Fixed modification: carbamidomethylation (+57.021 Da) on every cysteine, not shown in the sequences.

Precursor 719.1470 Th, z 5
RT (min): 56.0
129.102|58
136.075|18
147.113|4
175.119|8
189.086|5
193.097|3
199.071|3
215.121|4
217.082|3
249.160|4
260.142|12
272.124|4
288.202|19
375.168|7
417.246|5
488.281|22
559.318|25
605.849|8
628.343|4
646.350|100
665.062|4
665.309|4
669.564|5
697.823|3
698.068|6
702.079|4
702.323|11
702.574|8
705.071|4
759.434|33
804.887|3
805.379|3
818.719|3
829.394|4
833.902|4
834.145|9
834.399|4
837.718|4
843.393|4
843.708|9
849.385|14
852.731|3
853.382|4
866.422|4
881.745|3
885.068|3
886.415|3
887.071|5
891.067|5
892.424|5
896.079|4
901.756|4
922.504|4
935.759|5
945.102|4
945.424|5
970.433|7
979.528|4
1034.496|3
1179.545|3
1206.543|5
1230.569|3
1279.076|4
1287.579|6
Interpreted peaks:
| m/z | ion |
|---|---|
| 136.075 | imm(Y) |
| 175.119 | y1 |
| 189.086 | int DT-CO |
| 199.071 | int DT-H2O |
| 217.082 | int DT |
| 260.142 | b2 |
| 272.124 | int AAE |
| 288.202 | y2 |
| 375.168 | b3 |
| 417.246 | y3 |
| 488.281 | y4 |
| 559.318 | y5 |
| 628.343 | y6-H2O |
| 646.350 | y6 |
| 759.434 | y7 |
| 922.504 | y8 |
| 945.102 | b24³⁺ |
Possible peptides:
* MKDTDSEEEIREAFRVFDKDGNGYISAAELR (0.90)
PTMs: none | Formula: C153H239N43O55S

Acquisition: The sample was sourced from Homo sapiens. Recorded for this sample: clinical group: histologically normal; time: fetal; material: heart; extract: basic reversed-phase peptide fractionation; method: basic reversed-phase fractionation, LTQ Orbitrap Elite; fraction: 03. Enzyme used for proteolysis: trypsin. For these spectra the fragmentation method was HCD.